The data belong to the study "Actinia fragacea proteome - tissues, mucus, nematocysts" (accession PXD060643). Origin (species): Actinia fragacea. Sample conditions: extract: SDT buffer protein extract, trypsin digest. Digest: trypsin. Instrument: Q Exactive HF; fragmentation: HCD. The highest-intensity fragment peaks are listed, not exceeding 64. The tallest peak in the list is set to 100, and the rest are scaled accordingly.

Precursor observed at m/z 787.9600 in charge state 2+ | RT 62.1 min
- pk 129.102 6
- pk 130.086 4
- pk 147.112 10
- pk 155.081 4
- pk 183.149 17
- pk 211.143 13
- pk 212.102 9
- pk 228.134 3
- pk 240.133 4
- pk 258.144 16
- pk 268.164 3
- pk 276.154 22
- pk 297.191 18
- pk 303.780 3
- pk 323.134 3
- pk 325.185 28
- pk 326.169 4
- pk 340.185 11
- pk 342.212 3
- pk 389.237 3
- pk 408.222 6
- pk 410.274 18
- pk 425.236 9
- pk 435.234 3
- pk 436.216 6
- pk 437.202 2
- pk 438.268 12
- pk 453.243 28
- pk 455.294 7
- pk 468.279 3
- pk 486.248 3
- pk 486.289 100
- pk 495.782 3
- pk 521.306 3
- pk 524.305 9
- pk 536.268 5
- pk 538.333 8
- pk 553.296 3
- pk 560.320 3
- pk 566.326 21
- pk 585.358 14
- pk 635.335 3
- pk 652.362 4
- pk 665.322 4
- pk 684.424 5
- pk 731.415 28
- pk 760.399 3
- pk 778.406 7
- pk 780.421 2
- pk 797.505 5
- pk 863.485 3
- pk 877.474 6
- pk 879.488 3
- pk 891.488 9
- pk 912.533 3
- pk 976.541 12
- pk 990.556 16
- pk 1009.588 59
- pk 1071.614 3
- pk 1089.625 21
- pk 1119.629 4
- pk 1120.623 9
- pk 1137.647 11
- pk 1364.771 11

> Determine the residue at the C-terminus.
K, lysine.

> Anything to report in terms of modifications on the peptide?
No, none to report.

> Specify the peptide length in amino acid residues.
Number of residues: 15.

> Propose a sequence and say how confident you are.
LPGGIQPDLVVPIEK
Reliability: confident, 99%

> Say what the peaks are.
147.112 y1 +K
276.154 y2 +E
389.237 y3 +I
486.289 y4 +P
585.358 y5 +V
684.424 y6 +V
797.505 y7 +L
912.533 y8 +D
1009.588 y9 +P
1137.647 y10 +Q
1364.771 y13 +GGI
731.415 y14^2+ +P
211.143 b2 +LP
268.164 b3 +G
325.185 b4 +G
438.268 b5 +I
566.326 b6 +Q
778.406 b8 +PD
891.488 b9 +L
990.556 b10 +V
1089.625 b11 +V
129.102 y1-18
130.086 y1-17
258.144 y2-18
468.279 y4-18
1119.629 y10-18
1120.623 y10-17
560.320 y10-18^2+
760.399 b8-18
1071.614 b11-18
183.149 a2
297.191 a4
410.274 a5
538.333 a6
155.081 int. PG
212.102 int. PGG
228.134 int. GGI
326.169 int. PDL
340.185 int. PIE
425.236 int. PDLV
453.243 int. PGGIQ
524.305 int. PDLVV

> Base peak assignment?
It is y4 at m/z 486.289: the last 4 residues (PIEK), charge 1+.

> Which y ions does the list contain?
y1, y2, y3, y4, y5, y6, y7, y8, y9, y10, y13 and y14.

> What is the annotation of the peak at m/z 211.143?
Ion b2 is the peak at m/z 211.143: the first 2 residues (LP), charge 1+.

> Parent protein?
Uncharacterized protein LOC116294985 (LOC116294985, A0A6P8I0Y9, Actinia tenebrosa), residues 730 to 744.